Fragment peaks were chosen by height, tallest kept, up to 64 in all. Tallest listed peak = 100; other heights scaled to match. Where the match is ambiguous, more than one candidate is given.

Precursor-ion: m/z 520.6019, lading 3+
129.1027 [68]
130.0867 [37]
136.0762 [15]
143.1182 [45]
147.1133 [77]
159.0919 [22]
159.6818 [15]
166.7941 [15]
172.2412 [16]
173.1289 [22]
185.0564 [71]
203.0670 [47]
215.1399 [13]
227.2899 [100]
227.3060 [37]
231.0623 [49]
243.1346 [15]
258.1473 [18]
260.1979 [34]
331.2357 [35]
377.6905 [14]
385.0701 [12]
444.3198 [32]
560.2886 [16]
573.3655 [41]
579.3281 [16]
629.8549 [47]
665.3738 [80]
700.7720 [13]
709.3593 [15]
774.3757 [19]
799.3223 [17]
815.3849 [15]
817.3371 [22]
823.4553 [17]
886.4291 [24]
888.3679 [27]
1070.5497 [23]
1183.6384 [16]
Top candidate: DDATREEAVELALK
Estimated confidence: 99%
PTMs: none
Precursor error: +0.0 ppm
Matched intensity: 54%
Bonds covered: 10 of 13
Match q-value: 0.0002
Observed mass: 1558.784 Da
Stretches of unproven order: R5-E7
Interpreted peaks: 665.3738 = y12^2 | 147.1133 = y1 | 129.1027 = y1-H2O | 231.0623 = b2 | 203.0670 = a2 | 629.8549 = y11^2 | 573.3655 = y5 | 130.0867 = y1-NH3 | 331.2357 = y3 | 260.1979 = y2 | 444.3198 = y4 | 888.3679 = b8 | 817.3371 = b7 | 799.3223 = b7-H2O | 579.3281 = y10^2 | 243.1346 = EL internal | 215.1399 = EL-CO internal

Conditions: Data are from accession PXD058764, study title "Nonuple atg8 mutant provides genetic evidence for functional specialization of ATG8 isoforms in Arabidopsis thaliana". Sample organism: Arabidopsis thaliana. The study tests whether the nine ATG8 isoforms of Arabidopsis thaliana have specialised functions, using a nonuple atg8 mutant complemented with single isoforms. Proximity labelling proteomics (TurboID fused to ATG8A or ATG8H, with TurboID alone as control) in seedlings under nitrogen starvation or control medium identifies isoform-specific interactors. Experimental condition: strain: Col-0; material: seedlings, 7-day-old; extract: streptavidin pull-down of biotinylated proteins, on-bead trypsin digest. Enzyme used for proteolysis: trypsin. How were the spectra acquired? On Orbitrap Exploris 480, using HCD.